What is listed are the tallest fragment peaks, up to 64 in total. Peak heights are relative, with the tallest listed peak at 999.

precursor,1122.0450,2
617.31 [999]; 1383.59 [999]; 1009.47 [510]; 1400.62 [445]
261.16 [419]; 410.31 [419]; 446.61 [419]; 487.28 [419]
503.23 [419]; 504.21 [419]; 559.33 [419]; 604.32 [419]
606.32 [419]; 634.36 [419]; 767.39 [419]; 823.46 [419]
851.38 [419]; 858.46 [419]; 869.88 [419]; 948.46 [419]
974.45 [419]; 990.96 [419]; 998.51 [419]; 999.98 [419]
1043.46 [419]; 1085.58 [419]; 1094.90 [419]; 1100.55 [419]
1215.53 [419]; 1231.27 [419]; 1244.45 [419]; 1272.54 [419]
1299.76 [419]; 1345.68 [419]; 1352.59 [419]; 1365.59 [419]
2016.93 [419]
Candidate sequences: {"IIPQFMLQGGDFETGQGYGGK": "90%"}
Modifications: none; Formula: C101H151N25O31S; Calculated mass: 2242.0729 Da; Precursor mass error: +1.2 ppm; Intensity explained: 27%; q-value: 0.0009
Fragment annotation: 261.16: y3 | 617.31: int(PQFML) | 1085.58: b10 | 1215.53: y12 | 1272.54: y13 | 1383.59: y14-NH3 | 1400.62: y14 | 2016.93: y19

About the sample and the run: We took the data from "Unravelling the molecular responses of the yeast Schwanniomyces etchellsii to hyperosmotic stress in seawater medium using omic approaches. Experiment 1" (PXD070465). The proteins had been digested by trypsin. The data come from TripleTOF 6600+.